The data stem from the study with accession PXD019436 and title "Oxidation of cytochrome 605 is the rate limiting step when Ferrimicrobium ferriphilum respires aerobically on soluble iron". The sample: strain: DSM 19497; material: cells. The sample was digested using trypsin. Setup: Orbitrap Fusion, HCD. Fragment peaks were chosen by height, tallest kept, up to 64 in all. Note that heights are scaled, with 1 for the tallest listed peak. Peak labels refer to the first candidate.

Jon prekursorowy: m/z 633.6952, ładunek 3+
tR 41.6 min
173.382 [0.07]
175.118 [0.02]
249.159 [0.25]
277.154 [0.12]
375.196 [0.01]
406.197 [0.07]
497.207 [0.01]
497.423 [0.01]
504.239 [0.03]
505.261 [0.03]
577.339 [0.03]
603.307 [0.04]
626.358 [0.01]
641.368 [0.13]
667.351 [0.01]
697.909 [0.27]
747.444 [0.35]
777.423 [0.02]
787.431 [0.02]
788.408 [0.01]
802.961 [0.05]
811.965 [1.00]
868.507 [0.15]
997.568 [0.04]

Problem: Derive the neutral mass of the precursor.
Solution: The calculation (m/z − 1.00728) × 3 returns 1898.064 Da.

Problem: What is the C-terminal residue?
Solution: Arginine (R).

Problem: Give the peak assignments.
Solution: y1+ 175.118 | a2+ 249.159 | b2+ 277.154 | y3+ 375.196 | b3+ 406.197 | y4+ 504.239 | b4+ 505.261 | y10++ 577.339 | y5+ 603.307 | y11++ 641.368 | y12++ 697.909 | y13++ 747.444 | y7+ 787.431 | y14-H2O++ 802.961 | y14++ 811.965 | y15++ 868.507 | y9+ 997.568

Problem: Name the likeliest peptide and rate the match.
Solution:
- YLEVLQRPLALVEAER (prob. 99%)